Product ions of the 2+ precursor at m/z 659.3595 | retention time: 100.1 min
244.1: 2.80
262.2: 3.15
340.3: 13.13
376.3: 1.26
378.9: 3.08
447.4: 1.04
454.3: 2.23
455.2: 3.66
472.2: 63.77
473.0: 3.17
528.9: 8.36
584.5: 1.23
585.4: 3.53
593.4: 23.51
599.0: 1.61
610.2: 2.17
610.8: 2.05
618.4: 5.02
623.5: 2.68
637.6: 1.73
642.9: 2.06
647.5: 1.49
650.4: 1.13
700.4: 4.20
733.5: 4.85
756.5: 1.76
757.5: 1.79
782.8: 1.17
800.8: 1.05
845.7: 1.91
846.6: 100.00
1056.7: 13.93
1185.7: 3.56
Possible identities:
  (tmt)-TSTVDLPIEN, probability 0.99
Mods: a TMT 6/10/11-plex tag on the N-terminus | Intensity explained: 73% | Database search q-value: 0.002 | Source protein: Heat shock 70 kDa protein 4 (HSPA4, P34932) | Position in protein: 574-583 | Observed mass: 1316.704 Da | Peptide ends: one end was not made by the enzyme
Annotated peaks:
y2	262.2
y4	472.2
y5	585.4
y6	700.4
b4	618.4
b5	733.5
b6	846.6
b8	1056.7
b9	1185.7
y2-H2O	244.1
y4-H2O	454.3
y4-NH3	455.2

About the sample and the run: Sample organism: Homo sapiens. Experimental condition: run type: fraction series; strain: Jurkat; material: cells; health: T-cell acute lymphoblastic leukemia cell line; time: 4 hours; tmt channels: vehicle (DMSO) x3, ALV1 1 µM, ALV2 1 µM; fraction: 12. Digestion of the proteins employed trypsin. Note that the data were acquired on Orbitrap Fusion Lumos with CID fragmentation. Fragments were measured at unit resolution, so match them within 0.5 m/z.